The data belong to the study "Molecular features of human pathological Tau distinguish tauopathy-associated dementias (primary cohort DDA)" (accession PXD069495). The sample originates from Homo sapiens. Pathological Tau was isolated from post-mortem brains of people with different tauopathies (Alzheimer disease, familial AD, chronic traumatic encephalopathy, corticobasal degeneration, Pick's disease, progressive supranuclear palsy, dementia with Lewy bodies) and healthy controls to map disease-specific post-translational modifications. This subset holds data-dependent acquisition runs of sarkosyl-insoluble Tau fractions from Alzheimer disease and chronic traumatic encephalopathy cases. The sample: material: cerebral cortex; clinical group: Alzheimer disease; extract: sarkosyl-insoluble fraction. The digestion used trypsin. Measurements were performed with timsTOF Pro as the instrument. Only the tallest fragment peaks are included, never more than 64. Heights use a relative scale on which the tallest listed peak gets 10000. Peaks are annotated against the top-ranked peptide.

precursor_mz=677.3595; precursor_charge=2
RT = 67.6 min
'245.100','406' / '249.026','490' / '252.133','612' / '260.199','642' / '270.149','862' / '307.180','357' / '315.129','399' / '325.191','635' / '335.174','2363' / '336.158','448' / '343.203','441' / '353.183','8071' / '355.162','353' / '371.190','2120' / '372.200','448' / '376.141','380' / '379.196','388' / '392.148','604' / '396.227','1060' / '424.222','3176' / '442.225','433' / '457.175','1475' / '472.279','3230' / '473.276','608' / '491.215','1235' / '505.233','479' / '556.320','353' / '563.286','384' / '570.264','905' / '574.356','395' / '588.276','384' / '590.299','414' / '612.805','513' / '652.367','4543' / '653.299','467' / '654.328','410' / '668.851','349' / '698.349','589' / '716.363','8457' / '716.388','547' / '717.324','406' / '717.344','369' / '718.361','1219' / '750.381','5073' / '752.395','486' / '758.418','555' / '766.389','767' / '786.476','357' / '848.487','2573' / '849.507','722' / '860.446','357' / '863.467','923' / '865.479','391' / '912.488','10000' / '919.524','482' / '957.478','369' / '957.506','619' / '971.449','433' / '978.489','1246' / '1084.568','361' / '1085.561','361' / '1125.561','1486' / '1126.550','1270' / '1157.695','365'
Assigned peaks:
mz,ion
260.199,y2+
472.279,y4+
716.363,y6+
912.488,y8+
1084.568,y10+
270.149,b2+
371.190,b3+
442.225,b4+
652.367,y6-CH4SO+
698.349,y6-H2O+
848.487,y8-CH4SO+
919.524,y9-CH4SO+
252.133,b2-H2O+
353.183,b3-H2O+
424.222,b4-H2O+
343.203,a3+
668.851,prec-NH3++
457.175,internal PM(ox)PD
653.299,internal PVPM(ox)PD
Proposed peptide: (fo)-LQTAPVPM(ox)PDLK, more likely than not, 75%; (fo)-LQTAPVP(ox)MPDLK, less likely, 10%
Species: Homo sapiens